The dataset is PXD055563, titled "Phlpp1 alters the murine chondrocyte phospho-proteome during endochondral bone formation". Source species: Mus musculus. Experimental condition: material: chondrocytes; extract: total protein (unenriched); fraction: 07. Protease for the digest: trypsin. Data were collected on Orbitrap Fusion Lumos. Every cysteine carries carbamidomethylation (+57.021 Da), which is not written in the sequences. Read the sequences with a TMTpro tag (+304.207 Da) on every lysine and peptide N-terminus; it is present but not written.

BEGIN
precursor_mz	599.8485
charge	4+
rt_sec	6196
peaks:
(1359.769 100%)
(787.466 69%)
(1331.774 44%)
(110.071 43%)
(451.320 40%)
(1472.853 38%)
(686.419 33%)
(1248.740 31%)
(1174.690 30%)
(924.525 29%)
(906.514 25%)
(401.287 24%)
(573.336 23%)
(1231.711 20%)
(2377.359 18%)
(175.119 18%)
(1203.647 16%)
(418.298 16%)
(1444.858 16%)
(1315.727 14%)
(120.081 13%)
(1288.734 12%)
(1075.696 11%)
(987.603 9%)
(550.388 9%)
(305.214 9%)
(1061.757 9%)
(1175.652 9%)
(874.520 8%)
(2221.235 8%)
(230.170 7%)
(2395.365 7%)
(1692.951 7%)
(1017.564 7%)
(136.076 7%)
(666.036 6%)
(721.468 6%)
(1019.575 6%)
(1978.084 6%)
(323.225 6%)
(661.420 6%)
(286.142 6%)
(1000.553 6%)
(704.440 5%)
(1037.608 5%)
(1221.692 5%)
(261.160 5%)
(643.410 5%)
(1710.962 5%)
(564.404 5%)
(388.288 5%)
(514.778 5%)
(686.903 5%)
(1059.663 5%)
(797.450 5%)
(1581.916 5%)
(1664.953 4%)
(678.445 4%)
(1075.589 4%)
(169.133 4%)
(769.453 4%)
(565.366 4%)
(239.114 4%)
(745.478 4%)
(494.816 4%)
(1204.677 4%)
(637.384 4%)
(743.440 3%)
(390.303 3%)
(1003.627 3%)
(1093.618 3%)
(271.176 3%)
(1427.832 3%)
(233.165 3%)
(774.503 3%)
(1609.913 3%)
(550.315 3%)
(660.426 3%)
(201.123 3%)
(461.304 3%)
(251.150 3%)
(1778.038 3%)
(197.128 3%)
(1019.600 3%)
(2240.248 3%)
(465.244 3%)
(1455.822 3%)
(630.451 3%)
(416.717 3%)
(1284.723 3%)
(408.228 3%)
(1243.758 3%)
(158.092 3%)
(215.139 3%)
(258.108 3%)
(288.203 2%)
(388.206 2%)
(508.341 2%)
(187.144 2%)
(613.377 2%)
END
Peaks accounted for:
110.071: imm H
120.081: imm F
158.092: y1-17
169.133: internal PV-28
175.119: y1
187.144: internal TL-28
197.128: internal PV
215.139: internal TL
239.114: internal HT
251.150: internal LH
258.108: internal AAD
271.176: y2-17
286.142: internal LGD
288.203: y2
305.214: whole tag
390.303: a1
401.287: y3
418.298: b1
494.816: b6^2
565.366: b2
573.336: y5
666.036: b16^3
686.419: y6
704.440: b3-17
721.468: b3
769.453: y7-18
787.466: y7
906.514: y8-18
924.525: y8
1019.600: y9-18
1037.608: y9
1059.663: b7
1174.690: b8
1204.677: y11-18
1231.711: b9
1331.774: a10
1359.769: b10
1444.858: a11
1455.822: b11-17
1472.853: b11
1581.916: a12
1609.913: b12
1692.951: b13-18
1710.962: b13
1978.084: b16-18
Assignment: LFRPVAADGQLHTLGDLLR
Est. probability: 99%
Lower-ranked matches: none
Modified residues: only the fixed ones
Formula: C102[13C]7H179N29[15N]2O29
Precursor error: -0.5 ppm
Matched intensity: 65%
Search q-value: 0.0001
Source protein: Autophagy protein 5 (Atg5, Q99J83)
Location: 202-220
Species: Mus musculus
Order taken from the database: P4-A6, G15-D16